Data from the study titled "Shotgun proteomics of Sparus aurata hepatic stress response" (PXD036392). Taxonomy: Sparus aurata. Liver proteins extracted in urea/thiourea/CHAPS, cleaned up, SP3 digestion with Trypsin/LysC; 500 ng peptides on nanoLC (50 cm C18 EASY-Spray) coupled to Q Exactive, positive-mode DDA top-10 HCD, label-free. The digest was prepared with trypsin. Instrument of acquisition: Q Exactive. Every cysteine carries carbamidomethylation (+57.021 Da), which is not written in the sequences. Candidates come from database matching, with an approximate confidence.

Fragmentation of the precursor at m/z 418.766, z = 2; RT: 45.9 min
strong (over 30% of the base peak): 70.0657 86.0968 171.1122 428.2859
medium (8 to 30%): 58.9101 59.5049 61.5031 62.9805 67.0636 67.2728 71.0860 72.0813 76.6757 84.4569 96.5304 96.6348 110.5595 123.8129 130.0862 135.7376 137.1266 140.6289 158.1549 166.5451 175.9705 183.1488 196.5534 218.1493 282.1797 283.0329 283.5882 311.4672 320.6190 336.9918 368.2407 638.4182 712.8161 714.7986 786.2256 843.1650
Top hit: TPPIPLAK [0.95]
Monoisotopic mass: 835.5167 Da
Share of listed intensity explained: 46%
Backbone bonds with an ion: 4 of 7
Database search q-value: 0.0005
Protein match: Protein disulfide-isomerase A4 (PDIA4, A0A671WKI0)
Residues: 222-229
Neutral mass: 835.517 Da
Residues whose order the peaks leave open: P3-I4, P5-L6, A7-K8
Identified fragments:
immonium P: 70.0657
immonium L/I: 86.0968
y1-NH3: 130.0862
a2: 171.1122
y2: 218.1493
int(PLA): 282.1797
y7 2+: 368.2407
y4: 428.2859
y6: 638.4182